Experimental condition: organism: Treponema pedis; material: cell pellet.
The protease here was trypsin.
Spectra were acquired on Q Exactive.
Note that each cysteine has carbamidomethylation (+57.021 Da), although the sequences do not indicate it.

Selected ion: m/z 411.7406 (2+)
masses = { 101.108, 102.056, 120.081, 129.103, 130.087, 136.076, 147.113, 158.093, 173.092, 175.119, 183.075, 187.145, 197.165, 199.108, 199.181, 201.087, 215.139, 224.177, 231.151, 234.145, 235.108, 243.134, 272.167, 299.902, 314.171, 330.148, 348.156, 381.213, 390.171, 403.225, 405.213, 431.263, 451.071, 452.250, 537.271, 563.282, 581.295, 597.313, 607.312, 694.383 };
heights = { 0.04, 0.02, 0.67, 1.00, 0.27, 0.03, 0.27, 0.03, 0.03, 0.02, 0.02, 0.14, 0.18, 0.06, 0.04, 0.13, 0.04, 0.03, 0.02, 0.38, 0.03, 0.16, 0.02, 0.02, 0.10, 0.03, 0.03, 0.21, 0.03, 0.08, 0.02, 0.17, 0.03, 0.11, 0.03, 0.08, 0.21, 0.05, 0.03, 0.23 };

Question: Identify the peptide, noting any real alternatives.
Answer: KIEAFSK
Assignment confidence: secure

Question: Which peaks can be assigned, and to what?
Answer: {"y1-H2O": 129.10, "imm. F": 120.08, "y2": 234.15, "y1-NH3": 130.09, "y1": 147.11, "y6": 694.38, "y5": 581.30, "y3": 381.21, "internal IE": 243.13, "internal EA": 201.09, "y4": 452.25, "internal IEA": 314.17, "precursor-NH3 2+": 403.23, "y5-H2O": 563.28, "a1": 101.11, "internal IE-CO": 215.14, "b2-H2O": 224.18, "internal EA-CO": 173.09, "internal FS": 235.11, "internal EAF": 348.16, "imm. E": 102.06, "internal EA-H2O": 183.08}